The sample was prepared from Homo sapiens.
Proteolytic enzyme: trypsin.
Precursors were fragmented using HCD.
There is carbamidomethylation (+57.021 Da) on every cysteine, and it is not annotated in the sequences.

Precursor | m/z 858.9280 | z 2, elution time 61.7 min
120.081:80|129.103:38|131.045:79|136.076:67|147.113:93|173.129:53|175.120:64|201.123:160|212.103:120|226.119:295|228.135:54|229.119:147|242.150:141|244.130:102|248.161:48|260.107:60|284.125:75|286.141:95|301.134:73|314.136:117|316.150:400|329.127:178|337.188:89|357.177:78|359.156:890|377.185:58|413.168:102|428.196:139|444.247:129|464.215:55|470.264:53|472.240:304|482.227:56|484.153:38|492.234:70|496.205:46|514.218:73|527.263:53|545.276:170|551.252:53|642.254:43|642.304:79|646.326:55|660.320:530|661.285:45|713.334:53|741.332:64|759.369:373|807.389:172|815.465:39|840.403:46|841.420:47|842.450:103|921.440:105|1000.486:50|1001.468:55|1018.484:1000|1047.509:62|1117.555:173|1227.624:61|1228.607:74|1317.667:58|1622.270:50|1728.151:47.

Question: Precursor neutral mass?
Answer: 1715.841 Da, from (m/z − 1.00728) × 2.

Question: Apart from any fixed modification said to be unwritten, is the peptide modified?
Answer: Yes, the following: carbamylation on the N-terminus.

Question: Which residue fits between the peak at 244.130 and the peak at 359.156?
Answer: The observed gap, 115.026, agrees with the residue mass of aspartate (D), 115.027.

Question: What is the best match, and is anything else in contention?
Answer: [Carbamyl]-SLDIQVPNFPADETK (0.99)

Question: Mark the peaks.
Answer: immonium F = 120.08, y1-H2O+ = 129.10, b1+ = 131.05, y1+ = 147.11, internal LD-CO = 201.12, internal PN = 212.10, b2-H2O+ = 226.12, internal QV = 228.14, internal LD = 229.12, internal IQ = 242.15, b2+ = 244.13, y2+ = 248.16, internal PAD = 284.13, internal DIQ = 357.18, b3+ = 359.16, internal PADE = 413.17, a4+ = 444.25, internal LDIQ = 470.26, b4+ = 472.24, y4+ = 492.23, internal PADET = 514.22, internal PNFPA = 527.26, y6+ = 660.32, y7+ = 807.39, y8+ = 921.44, y9-NH3+ = 1001.47, y9+ = 1018.48, y10+ = 1117.56

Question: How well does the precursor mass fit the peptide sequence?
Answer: The calculated m/z comes out at 858.9256, for an error of +2.8 ppm.

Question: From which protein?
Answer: Glutamine--tRNA ligase (QARS1, P47897), residues 587 to 601.